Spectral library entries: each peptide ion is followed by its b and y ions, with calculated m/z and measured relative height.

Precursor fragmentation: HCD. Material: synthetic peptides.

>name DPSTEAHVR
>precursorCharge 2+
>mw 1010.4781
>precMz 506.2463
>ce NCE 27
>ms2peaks
175.119 ... 6 = y1
213.087 ... 13 = b2
274.187 ... 5 = y2
300.119 ... 10 = b3
356.690 ... 4 = y6^2+
400.206 ... 18 = y7^2+
401.167 ... 2 = b4
411.246 ... 9 = y3
448.733 ... 100 = y8^2+
482.283 ... 18 = y4
530.209 ... 3 = b5
601.246 ... 3 = b6
611.326 ... 22 = y5
712.374 ... 26 = y6
738.305 ... 2 = b7
799.406 ... 30 = y7
837.374 ... 2 = b8
$$$$

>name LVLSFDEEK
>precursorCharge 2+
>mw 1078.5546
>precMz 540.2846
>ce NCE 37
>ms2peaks
147.113 ... 15 = y1
213.160 ... 86 = b2
276.155 ... 32 = y2
326.244 ... 2 = b3
405.198 ... 23 = y3
520.225 ... 37 = y4
667.293 ... 39 = y5
754.325 ... 79 = y6
867.409 ... 100 = y7
966.478 ... 13 = y8
$$$$

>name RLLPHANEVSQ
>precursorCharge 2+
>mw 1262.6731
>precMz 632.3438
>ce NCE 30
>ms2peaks
147.076 ... 25 = y1
234.108 ... 29 = y2
270.192 ... 2 = b2
309.198 ... 5 = b5^2+
333.177 ... 3 = y3
344.716 ... 6 = b6^2+
383.277 ... 31 = b3
401.738 ... 18 = b7^2+
462.219 ... 2 = y4
466.259 ... 100 = b8^2+
480.329 ... 2 = b4
515.793 ... 58 = b9^2+
559.309 ... 25 = b10^2+
576.262 ... 2 = y5
617.388 ... 18 = b5
647.299 ... 2 = y6
688.425 ... 11 = b6
784.358 ... 2 = y7
802.468 ... 5 = b7
881.411 ... 14 = y8
931.511 ... 13 = b8
1030.579 ... 16 = b9
1117.611 ... 6 = b10
$$$$